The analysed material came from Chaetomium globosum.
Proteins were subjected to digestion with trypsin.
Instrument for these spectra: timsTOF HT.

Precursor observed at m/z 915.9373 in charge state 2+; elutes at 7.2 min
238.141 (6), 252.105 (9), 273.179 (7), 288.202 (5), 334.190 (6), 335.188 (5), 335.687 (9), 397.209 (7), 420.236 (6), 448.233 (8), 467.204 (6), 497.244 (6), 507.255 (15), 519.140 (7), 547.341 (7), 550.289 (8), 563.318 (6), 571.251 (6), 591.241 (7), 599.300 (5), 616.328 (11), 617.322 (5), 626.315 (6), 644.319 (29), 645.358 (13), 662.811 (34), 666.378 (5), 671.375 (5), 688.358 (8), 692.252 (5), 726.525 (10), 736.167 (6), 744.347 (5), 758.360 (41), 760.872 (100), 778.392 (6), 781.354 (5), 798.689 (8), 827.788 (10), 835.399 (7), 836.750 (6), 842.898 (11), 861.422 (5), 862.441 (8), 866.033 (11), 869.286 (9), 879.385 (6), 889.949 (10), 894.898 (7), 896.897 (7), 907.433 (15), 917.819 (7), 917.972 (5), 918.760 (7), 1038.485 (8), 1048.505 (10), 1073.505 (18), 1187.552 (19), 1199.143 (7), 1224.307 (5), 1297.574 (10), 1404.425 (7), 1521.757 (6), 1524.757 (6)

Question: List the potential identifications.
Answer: FYPVHNPDTDLDELR
Confidence: firm, 99%
Could also be: none

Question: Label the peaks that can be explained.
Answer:
y(2) 288.202
y(5) 645.358
y(7) 861.422
y(9) 1073.505
y(10) 1187.552
y(11)++ 662.811
y(13)++ 760.872
b(4) 507.255
b(5) 644.319
b(6) 758.360
b(5)-H2O 626.315
prec-NH3++ 907.433

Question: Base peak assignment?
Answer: mz=760.872; ion=y(13)++; description=the last 13 residues (PVHNPDTDLDELR), charge 2+